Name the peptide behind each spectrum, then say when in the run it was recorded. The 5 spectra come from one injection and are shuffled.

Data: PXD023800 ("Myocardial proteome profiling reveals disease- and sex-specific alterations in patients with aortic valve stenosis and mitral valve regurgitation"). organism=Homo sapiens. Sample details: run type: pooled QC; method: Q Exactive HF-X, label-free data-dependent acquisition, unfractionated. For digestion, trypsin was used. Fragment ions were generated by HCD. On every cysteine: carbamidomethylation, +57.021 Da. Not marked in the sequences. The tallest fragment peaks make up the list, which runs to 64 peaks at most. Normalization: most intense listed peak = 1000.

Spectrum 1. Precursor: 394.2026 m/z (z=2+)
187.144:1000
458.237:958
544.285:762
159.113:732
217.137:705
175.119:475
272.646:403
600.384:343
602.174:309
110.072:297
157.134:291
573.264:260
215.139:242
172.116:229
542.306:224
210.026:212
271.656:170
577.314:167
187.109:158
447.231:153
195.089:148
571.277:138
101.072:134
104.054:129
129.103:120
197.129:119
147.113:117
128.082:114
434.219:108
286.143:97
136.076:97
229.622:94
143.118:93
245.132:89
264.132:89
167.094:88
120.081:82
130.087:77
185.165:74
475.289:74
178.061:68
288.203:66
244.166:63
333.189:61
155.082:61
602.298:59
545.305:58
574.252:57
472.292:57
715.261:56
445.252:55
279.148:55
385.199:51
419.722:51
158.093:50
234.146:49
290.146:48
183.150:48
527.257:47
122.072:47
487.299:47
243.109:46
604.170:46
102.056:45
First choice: TLDPADR
Confidence in the match: 95%
Assigned peaks:
- 175.119: y1+ +R
- 290.146: y2+ +D
- 458.237: y4+ +PA
- 229.622: y4++
- 573.264: y5+ +D
- 215.139: b2+ +TL
- 158.093: y1-NH3+
- 197.129: b2-H2O+
- 187.144: a2+
- 385.199: parent-H2O++
RT (min): 23.6

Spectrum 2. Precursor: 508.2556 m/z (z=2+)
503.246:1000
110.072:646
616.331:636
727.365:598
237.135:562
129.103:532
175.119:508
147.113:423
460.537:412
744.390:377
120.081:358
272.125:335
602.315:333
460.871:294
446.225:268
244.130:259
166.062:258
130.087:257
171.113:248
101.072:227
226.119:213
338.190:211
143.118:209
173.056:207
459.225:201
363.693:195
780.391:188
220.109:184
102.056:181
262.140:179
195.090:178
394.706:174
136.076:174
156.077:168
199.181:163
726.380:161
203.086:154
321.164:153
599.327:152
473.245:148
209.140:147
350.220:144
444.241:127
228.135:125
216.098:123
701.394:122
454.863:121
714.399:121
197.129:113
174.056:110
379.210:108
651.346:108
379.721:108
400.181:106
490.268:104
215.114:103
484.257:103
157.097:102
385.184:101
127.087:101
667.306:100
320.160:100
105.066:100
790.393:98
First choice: DGVQLGPSDK
Confidence in the match: 99%
Assigned peaks:
- 147.113: y1+ +K
- 262.140: y2+ +D
- 446.225: y4+ +PS
- 503.246: y5+ +G
- 616.331: y6+ +L
- 744.390: y7+ +Q
- 173.056: b2+ +DG
- 272.125: b3+ +V
- 400.181: b4+ +Q
- 129.103: y1-H2O+
- 130.087: y1-NH3+
- 726.380: y7-H2O+
- 727.365: y7-NH3+
- 363.693: y7-H2O++
- 244.130: a3+
- 101.072: immonium Q
RT (min): 55.7

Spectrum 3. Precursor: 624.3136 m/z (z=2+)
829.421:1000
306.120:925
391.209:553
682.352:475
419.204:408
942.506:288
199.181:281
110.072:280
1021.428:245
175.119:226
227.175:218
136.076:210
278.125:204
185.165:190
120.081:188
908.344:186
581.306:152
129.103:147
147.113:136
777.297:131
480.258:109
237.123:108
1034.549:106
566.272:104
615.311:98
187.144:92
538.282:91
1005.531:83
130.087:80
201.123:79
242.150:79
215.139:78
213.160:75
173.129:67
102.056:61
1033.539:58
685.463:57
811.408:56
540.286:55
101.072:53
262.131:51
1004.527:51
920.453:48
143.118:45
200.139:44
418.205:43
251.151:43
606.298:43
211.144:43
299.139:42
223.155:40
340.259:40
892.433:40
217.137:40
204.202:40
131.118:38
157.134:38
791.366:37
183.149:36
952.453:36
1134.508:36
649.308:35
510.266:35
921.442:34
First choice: (-17.03)-QGHIFTTGFTR
Confidence in the match: 99%
Assigned peaks:
- 175.119: y1+ +R
- 480.258: y4+ +GFT
- 581.306: y5+ +T
- 682.352: y6+ +T
- 829.421: y7+ +F
- 942.506: y8+ +I
- 540.286: y9++ +H
- 306.120: b3+ +(-17.03)-QGH
- 419.204: b4+ +I
- 566.272: b5+ +F
- 811.408: y7-H2O+
- 649.308: b6-H2O+
- 278.125: a3+
- 391.209: a4+
- 615.311: parent-H2O++
- 223.155: HI-CO internal
- 251.151: HI internal
- 101.072: immonium Q
- 110.072: immonium H
- 120.081: immonium F
RT (min): 115.3

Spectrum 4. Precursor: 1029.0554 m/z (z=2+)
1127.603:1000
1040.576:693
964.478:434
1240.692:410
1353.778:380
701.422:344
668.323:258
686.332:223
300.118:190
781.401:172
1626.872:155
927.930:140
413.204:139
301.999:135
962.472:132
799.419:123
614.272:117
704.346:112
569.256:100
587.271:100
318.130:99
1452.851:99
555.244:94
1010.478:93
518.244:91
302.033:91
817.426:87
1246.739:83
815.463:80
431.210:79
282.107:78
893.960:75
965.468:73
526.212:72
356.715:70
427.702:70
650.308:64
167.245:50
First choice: DTTISSVLISPQNPGSLSLK
Confidence in the match: 90%
Assigned peaks:
- 701.422: y7+
- 815.463: y8+ +N
- 1040.576: y10+ +PQ
- 1127.603: y11+ +S
- 1240.692: y12+ +I
- 1353.778: y13+ +L
- 1452.851: y14+ +V
- 318.130: b3+ +DTT
- 431.210: b4+ +I
- 518.244: b5+ +S
- 704.346: b7+ +SV
- 817.426: b8+ +L
- 300.118: b3-H2O+
- 413.204: b4-H2O+
- 587.271: b6-H2O+
- 686.332: b7-H2O+
- 799.419: b8-H2O+
RT (min): 183.6

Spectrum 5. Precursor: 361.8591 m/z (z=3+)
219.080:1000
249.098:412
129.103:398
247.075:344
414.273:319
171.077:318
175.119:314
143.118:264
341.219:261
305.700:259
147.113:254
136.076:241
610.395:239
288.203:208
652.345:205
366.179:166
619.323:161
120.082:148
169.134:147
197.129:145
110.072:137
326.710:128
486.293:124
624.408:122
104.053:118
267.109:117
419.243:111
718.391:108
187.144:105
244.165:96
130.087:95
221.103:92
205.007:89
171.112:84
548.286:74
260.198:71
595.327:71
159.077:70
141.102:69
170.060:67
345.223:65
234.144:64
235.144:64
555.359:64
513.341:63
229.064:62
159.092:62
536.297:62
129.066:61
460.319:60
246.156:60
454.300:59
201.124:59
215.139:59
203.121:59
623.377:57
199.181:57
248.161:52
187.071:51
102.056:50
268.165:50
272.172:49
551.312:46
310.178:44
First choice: VEHVAEMLR
Confidence in the match: 99%
Assigned peaks:
- 175.119: y1+ +R
- 288.203: y2+ +L
- 419.243: y3+ +M
- 548.286: y4+ +E
- 619.323: y5+ +A
- 718.391: y6+ +V
- 366.179: b3+ +VEH
- 201.124: a2+
- 102.056: immonium E
- 104.053: immonium M
- 110.072: immonium H
RT (min): 53.4